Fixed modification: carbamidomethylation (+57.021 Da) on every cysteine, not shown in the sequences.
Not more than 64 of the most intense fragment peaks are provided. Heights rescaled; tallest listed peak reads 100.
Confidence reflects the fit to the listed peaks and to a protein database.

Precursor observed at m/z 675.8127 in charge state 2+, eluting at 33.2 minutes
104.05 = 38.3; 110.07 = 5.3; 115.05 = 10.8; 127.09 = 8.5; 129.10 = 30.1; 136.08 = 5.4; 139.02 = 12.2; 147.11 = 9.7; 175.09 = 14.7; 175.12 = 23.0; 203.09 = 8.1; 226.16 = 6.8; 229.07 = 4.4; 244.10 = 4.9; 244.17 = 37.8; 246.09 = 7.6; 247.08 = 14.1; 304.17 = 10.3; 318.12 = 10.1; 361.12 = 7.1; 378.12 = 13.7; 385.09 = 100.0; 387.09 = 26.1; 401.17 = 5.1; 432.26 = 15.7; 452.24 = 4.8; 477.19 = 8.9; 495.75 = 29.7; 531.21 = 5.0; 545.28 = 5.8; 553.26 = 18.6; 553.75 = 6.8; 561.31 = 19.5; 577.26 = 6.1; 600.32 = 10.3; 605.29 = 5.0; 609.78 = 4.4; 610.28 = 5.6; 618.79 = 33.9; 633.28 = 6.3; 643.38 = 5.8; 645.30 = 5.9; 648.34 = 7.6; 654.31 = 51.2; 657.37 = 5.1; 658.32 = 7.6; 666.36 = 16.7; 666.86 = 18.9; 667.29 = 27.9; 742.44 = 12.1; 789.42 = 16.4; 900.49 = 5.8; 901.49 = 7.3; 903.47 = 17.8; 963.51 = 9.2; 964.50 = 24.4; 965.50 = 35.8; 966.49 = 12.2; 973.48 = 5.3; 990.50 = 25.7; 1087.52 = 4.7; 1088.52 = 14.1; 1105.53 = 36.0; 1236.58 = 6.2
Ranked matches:
#1 [+43.0058]-AMDSNDIEKER, probability 75%
Precursor neutral mass: 1349.611 Da
Explained peaks: 104.05 = imm. M, 115.05 = b1, 175.12 = y1, 246.09 = b2, 304.17 = y2, 361.12 = b3, 432.26 = y3, 452.24 = y7++, 495.75 = y8++, 553.26 = y9++, 561.31 = y4, 609.78 = y10-H2O++, 610.28 = y10-NH3++, 618.79 = y10++, 657.37 = y5-NH3, 789.42 = y6, 903.47 = y7, 973.48 = y8-NH3, 990.50 = y8, 1087.52 = y9-H2O, 1105.53 = y9, 1236.58 = y10

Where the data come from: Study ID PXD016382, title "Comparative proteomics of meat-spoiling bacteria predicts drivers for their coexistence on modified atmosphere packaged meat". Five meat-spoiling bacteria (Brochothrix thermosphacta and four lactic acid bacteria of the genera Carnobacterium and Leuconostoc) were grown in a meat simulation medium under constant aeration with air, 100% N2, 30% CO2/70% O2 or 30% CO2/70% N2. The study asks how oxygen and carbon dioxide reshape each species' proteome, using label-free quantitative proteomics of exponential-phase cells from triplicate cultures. The sample: material: bacterial cells; medium: meat simulation medium; time: exponential growth phase. The protein sample was treated with trypsin for digestion. Note that the data were acquired on Q Exactive HF-X with HCD fragmentation.